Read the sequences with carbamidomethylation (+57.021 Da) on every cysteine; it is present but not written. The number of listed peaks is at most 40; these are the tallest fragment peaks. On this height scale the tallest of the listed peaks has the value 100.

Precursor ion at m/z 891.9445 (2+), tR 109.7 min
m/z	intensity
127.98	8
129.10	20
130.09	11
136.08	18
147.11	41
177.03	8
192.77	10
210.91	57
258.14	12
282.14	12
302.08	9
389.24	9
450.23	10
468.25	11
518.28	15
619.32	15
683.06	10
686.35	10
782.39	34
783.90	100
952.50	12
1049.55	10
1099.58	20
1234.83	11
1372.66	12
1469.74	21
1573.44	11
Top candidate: DTPPSSVFAVYTELEK, probability 0.99
Chemical formula: C81H123N17O28
Theoretical neutral mass: 1781.8723 Da
Precursor error: +1.2 ppm
Precursor neutral mass: 1781.874 Da
Order not shown by the fragments: D1-T2, P4-V7, A9-V10, L14-E15
Annotation: 783.90 [y_14(2+)], 147.11 [y_1], 782.39 [y_6], 1469.74 [y_13], 1099.58 [y_9], 129.10 [y_1-H2O], 136.08 [immonium Y], 518.28 [y_4], 619.32 [y_5], 258.14 [y_2-H2O], 952.50 [y_8], 282.14 [int. PPS], 468.25 [y_8-NH3(2+)], 130.09 [y_1-NH3], 389.24 [y_3]

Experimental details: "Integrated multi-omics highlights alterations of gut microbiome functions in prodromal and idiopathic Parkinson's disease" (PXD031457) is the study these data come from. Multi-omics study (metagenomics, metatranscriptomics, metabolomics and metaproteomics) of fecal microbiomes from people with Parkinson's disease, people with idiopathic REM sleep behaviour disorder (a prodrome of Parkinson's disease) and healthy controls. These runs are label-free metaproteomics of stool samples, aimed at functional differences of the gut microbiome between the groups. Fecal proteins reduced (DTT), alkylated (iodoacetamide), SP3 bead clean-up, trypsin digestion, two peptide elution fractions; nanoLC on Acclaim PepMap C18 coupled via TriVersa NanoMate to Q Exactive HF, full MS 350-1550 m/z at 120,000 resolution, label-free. Recorded for this sample: organism: human gut metagenome; material: feces. The proteins underwent trypsin digestion. Mass spectrometer used: Q Exactive HF.